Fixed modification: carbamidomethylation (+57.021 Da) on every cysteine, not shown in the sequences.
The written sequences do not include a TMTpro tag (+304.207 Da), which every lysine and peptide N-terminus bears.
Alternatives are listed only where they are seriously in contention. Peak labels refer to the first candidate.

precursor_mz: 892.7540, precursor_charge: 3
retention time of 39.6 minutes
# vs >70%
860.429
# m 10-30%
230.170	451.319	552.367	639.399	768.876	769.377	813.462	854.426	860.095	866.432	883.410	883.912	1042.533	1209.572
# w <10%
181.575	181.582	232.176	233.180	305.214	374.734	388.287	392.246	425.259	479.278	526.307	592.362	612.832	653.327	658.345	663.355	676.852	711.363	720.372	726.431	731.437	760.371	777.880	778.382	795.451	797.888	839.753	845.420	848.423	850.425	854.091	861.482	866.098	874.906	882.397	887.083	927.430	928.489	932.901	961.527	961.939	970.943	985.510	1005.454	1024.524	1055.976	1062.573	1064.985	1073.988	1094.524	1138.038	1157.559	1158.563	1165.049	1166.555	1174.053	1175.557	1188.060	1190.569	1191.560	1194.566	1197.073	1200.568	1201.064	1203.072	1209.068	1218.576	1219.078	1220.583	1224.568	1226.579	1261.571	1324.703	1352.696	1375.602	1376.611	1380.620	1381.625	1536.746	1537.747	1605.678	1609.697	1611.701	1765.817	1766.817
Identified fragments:
b12-H3PO4^2+ iso1 769.38
parent-H3PO4^3+ 860.10
y5 813.46
y8 1042.53
b15-H3PO4^2+ iso1 883.91
y1 451.32
b12-H3PO4^2+ 768.88
y3 639.40
b15-H3PO4^2+ 883.41
y2 552.37
y4 726.43
whole tag 305.21
b12-H3PO4 iso1 1537.75
b11-H3PO4^2+ 711.36
b12-H3PO4 1536.75
y10-H3PO4 1226.58
b10^2+ 676.85
b15-H3PO4 iso1 1766.82
b1 392.25
parent-NH3^3+ 887.08
b2 479.28
y6 928.49
b4-NH3 731.44
y9 iso1 1158.56
b3 592.36
b4^2+ 374.73
y9 1157.56
b6-NH3 961.53
b7-NH3 1062.57
y5-H2O 795.45
b10 1352.70
b15-H3PO4 1765.82
y7 985.51
a10 1324.70
y8-H2O 1024.52
Top candidate: SSLRETTGSES(ph)DGGDSSSTK, 0.98
Elemental formula: C91[13C]14H177N26[15N]4O48P
Matched intensity: 44%
Backbone bonds with an ion: 14 of 19
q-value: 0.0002
Neutral mass: 2675.240 Da
Stretches of unproven order: E5-E10

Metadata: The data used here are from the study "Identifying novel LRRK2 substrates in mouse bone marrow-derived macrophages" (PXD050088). Sample species: Mus musculus. Sample conditions: material: bone marrow-derived macrophages. The peptides come from proteins digested with trypsin. Fragment spectra were generated by HCD and measured on Orbitrap Eclipse.